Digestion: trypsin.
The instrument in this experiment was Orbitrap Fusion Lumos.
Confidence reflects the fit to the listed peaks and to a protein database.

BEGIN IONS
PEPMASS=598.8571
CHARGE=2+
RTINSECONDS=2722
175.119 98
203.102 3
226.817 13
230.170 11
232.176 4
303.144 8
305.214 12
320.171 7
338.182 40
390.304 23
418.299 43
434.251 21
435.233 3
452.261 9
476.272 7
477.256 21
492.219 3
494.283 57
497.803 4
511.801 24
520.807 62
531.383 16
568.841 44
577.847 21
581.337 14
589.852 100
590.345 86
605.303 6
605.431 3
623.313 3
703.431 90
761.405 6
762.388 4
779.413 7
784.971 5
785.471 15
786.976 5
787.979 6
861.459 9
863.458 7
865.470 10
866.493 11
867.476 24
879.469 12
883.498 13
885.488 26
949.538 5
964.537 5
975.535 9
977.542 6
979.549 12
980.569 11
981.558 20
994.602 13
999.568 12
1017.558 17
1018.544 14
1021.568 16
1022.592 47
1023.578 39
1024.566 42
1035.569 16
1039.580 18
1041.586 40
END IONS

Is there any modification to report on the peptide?
Yes. To be listed: a TMTpro tag on the N-terminus.

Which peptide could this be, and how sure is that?
(tmtpro)-IIGDYRR - 95%

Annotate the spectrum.
175.12 -> y1; 305.21 -> intact tag; 320.17 -> int(YR); 390.30 -> a1; 418.30 -> b1; 476.27 -> y3-H2O; 477.26 -> y3-NH3; 492.22 -> int(GDYR); 494.28 -> y3; 511.80 -> b6++; 531.38 -> b2; 589.85 -> parent-H2O++; 590.35 -> parent-NH3++; 703.43 -> b4; 761.41 -> y6-H2O; 762.39 -> y6-NH3; 779.41 -> y6; 866.49 -> b5; 994.60 -> a6; 1022.59 -> b6

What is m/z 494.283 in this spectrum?
The signal at m/z 494.283 is annotated y3: the last 3 residues (YRR), charge 1+.

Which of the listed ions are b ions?
b1, b2, b4, b5 and b6.

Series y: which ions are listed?
y1, y3 and y6.